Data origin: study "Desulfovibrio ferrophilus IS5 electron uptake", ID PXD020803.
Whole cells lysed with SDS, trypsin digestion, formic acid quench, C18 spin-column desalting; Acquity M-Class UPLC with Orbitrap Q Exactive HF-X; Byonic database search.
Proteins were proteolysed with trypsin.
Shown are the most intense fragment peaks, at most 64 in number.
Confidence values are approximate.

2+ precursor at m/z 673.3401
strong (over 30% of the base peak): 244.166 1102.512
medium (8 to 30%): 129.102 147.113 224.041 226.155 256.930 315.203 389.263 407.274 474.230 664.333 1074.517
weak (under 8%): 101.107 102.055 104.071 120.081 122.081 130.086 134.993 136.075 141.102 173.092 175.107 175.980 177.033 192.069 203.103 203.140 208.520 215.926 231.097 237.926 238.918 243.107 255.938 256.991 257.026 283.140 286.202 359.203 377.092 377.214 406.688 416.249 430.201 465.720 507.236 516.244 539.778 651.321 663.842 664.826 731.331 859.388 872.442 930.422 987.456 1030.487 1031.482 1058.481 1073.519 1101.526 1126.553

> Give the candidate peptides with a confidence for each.
TTRN[+0.9840]GAEGAATAPK (confidence 99%)

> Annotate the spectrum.
101.107 immonium K; 102.055 immonium E; 129.102 y1-18; 130.086 y1-17; 147.113 y1; 173.092 internal AT; 175.107 a2; 203.103 b2; 226.155 y2-18; 244.166 y2; 315.203 y3; 359.203 b3; 416.249 y4; 430.201 b9^2+; 465.720 b10^2+; 474.230 b4; 507.236 b11-18^2+; 516.244 b11^2+; 664.333 precursor-18^2+; 664.826 precursor-17^2+; 731.331 b7; 859.388 b9; 872.442 y10; 930.422 b10; 987.456 y11; 1031.482 b11; 1074.517 a12; 1102.512 b12; 1126.553 y12-17